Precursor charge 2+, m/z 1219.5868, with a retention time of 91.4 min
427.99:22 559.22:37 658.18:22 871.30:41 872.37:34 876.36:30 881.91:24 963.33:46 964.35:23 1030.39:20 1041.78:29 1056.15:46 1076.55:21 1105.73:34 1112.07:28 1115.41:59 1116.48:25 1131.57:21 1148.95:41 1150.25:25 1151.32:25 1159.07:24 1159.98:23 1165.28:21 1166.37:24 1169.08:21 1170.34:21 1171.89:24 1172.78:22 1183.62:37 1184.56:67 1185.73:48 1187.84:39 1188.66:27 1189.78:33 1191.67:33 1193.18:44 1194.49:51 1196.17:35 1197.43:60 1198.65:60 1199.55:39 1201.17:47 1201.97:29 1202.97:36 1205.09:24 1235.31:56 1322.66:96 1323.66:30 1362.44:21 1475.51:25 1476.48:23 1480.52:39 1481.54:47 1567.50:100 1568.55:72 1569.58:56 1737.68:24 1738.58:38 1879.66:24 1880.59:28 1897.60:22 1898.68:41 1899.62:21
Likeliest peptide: DLQAIC[Carbamidomethyl]GLSC[Carbamidomethyl]DELSSMVLE[Carbamidomethyl]LK (confidence 60%)
Observed mass: 2437.159 Da
Explained peaks: 1567.50 y13 | 1568.55 y13 13C | 963.33 y8 | 871.30 b8 | 1480.52 y12 | 559.22 y4 | 876.36 y7 | 1880.59 b17 13C | 1475.51 b13 | 1737.68 y15 | 1879.66 b17 | 964.35 y8 13C | 1476.48 b13 13C | 1897.60 y16 | 658.18 y5 | 427.99 b4 | 1362.44 b12 | 1076.55 y9

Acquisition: The peptides result from digestion with trypsin. Fragmentation | CID. Fragment tolerance: 0.5 m/z.